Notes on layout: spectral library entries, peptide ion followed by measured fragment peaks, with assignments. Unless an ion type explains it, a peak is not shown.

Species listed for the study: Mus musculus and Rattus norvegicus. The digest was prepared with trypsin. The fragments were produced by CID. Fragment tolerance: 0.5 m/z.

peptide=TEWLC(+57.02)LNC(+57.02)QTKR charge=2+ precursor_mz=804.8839
m/z=404.2; I=39; label=y3+
m/z=417.1; I=163; label=b3+
m/z=460.2; I=85; label=y7++
m/z=512.2; I=36; label=b4-H2O+
m/z=530.2; I=72; label=b4+
m/z=532.4; I=46; label=y4+
m/z=540.3; I=178; label=y8++
m/z=596.8; I=203; label=y9++
m/z=675.4; I=43; label=y5-NH3+
m/z=689.9; I=955; label=y10++
m/z=692.3; I=208; label=y5+
m/z=693.5; I=48; label=y5+ iso1
m/z=754.3; I=83; label=y11++
m/z=902.5; I=65; label=y7-NH3+
m/z=903.5; I=36; label=y7-NH3+ iso1
m/z=919.4; I=534; label=y7+
m/z=920.4; I=87; label=y7+ iso1
m/z=1062.5; I=163; label=y8-NH3+
m/z=1063.6; I=39; label=y8-NH3+ iso1
m/z=1079.5; I=999; label=y8+
m/z=1080.5; I=175; label=y8+ iso1
m/z=1175.6; I=53; label=y9-NH3+
m/z=1192.6; I=260; label=y9+
m/z=1193.6; I=56; label=y9+ iso1
m/z=1378.7; I=69; label=y10+
Confidence: confident

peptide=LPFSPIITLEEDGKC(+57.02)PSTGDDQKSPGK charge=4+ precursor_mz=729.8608
m/z=608.9; I=182; label=y12++
m/z=644.5; I=71; label=y6+
m/z=655.4; I=93; label=b6+
m/z=688.6; I=193; label=y13++
m/z=754.8; I=122; label=y21+++
m/z=759.4; I=64; label=y7+
m/z=781.5; I=179; label=y15++
m/z=825.1; I=999; label=y23+++
m/z=839.1; I=220; label=y16++
m/z=854.1; I=801; label=y24+++
m/z=903.2; I=920; label=y25+++ or y17++
m/z=935.4; I=186; label=y26+++
m/z=968.1; I=219; label=y18++
m/z=1024.7; I=171; label=y19++
m/z=1075.3; I=225; label=y20++
m/z=1131.7; I=139; label=y21++
m/z=1236.8; I=98; label=y23++
Confidence: confident